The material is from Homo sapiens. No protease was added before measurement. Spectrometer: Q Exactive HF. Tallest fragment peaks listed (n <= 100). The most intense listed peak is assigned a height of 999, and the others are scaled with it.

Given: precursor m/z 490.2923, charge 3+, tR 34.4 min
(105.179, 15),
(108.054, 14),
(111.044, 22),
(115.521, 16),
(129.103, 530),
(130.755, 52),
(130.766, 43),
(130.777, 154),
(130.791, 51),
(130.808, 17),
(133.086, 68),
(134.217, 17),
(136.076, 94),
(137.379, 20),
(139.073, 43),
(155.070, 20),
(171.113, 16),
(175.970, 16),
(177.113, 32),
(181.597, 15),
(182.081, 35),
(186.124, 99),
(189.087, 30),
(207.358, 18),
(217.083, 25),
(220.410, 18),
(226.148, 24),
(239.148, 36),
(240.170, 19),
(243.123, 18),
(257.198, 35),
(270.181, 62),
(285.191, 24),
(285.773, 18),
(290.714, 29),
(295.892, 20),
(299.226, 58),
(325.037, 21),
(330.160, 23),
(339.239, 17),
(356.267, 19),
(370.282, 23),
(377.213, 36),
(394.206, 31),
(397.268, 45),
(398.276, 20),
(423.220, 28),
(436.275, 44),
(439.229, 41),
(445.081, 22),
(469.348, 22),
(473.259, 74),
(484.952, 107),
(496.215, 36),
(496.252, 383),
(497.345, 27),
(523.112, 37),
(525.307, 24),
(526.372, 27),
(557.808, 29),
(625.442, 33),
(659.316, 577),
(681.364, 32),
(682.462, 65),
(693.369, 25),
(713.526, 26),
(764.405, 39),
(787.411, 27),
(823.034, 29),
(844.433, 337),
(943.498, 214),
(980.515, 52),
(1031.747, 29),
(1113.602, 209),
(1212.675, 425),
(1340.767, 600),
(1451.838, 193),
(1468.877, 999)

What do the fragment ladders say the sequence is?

Given a precursor m/z of 490.2923 and a charge of 3+, the neutral mass equals 1467.855 Da.

y series, read from the C-terminus, starting from water plus a proton (19.018):
y1 182.081: +163.063 = Y
y3 439.229: +257.148 = a gap that may be E + K, or R + T (this step gives no order)
y4 496.252: +57.023 = G
y5 659.316: +163.064 = Y
y6 787.411: +128.095 = K
y7 844.433: +57.022 = G
y8 943.498: +99.065 = V
y10 1113.602: +170.104 = a gap that may be A + V, or G + L/I (this step gives no order)
y11 1212.675: +99.073 = V
y12 1340.767: +128.092 = K
MH+ - last y ion: 128.10 = K

b ladder (N-terminus first), start = proton (1.007):
b2 257.198: +256.191 = perhaps K + K
b3 356.267: +99.069 = V
b5 526.372: +170.105 = a gap that may be A + V, or G + L/I (this step gives no order)
b6 625.442: +99.070 = V
b7 682.462: +57.020 = G

From these steps alone: KKV{170.105}VGKYG{257.148}Y.

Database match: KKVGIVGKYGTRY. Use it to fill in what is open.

170.105 Da is GI, whose residues add up to 170.106.
257.148 Da is TR, whose residues add up to 257.149.
Its calculated mass is 1467.856 Da, and the precursor gives 1467.855.

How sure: 0.99
Fragment annotation: 129.103 -> b2(2+), 136.076 -> imm Y, 171.113 -> int. GI, 182.081 -> y1, 186.124 -> int. GK, 240.170 -> b2-17, 257.198 -> b2, 270.181 -> int. VGI, 285.191 -> int. KVG, 330.160 -> y5(2+), 339.239 -> b3-17, 356.267 -> b3, 394.206 -> y6(2+), 397.268 -> b8-17(2+), 398.276 -> int. KVGI, 439.229 -> y3, 496.252 -> y4, 526.372 -> b5, 625.442 -> b6, 659.316 -> y5, 682.462 -> b7, 787.411 -> y6, 844.433 -> y7, 943.498 -> y8, 1113.602 -> y10, 1212.675 -> y11, 1340.767 -> y12